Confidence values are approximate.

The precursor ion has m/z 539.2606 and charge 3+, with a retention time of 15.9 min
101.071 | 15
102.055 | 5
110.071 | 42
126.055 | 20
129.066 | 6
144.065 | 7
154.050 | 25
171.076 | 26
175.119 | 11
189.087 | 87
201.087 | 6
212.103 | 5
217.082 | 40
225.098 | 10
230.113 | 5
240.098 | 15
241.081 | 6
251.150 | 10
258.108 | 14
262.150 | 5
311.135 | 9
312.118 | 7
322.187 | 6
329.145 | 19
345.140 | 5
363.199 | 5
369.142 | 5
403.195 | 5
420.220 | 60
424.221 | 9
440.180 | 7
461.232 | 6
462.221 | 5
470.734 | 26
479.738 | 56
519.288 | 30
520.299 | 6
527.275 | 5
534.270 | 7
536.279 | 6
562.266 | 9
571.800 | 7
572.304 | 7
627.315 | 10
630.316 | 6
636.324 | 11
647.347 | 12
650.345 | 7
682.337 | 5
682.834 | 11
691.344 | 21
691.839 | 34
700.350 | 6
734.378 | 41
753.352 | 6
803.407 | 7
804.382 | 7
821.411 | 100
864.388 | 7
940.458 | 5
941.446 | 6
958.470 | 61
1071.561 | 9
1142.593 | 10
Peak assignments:
mz,ion
175.119,y1 +R
262.150,y2 +S
363.199,y3 +T
420.220,y4 +G
519.288,y5 +V
647.347,y6 +Q
734.378,y7 +S
821.411,y8 +S
958.470,y9 +H
479.738,y9 2+
1071.561,y10 +I
536.279,y10 2+
1142.593,y11 +A
571.800,y11 2+
636.324,y12 2+ +E
700.350,y13 2+ +Q
217.082,b2 +SE
345.140,b3 +Q
403.195,y4-NH3
630.316,y6-NH3
803.407,y8-H2O
804.382,y8-NH3
940.458,y9-H2O
941.446,y9-NH3
470.734,y9-H2O 2+
527.275,y10-H2O 2+
627.315,y12-H2O 2+
691.344,y13-H2O 2+
691.839,y13-NH3 2+
864.388,b8-H2O
189.087,a2
201.087,EA internal
225.098,HS internal
230.113,EQ-CO internal
240.098,EQ-H2O internal
251.150,IH internal
258.108,EQ internal
311.135,QEA-H2O internal
322.187,AIH internal
329.145,QEA internal
101.071,imm Q
102.055,imm E
110.071,imm H
572.304,y11 2+ M+1
Possible peptides:
  SEQEAIHSSQVGTSR: very high, 99%
PTMs: none
Calculated mass: 1614.7598 Da
Intensity explained: 82%
Bond coverage: 13 of 14
Precursor neutral mass: 1614.760 Da
Stretches of unproven order: S1-E2

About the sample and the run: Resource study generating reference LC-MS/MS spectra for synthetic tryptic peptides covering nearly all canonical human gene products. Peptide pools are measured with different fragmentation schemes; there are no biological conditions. Fragmented using HCD. No biological sample was used; the peptides were synthesised.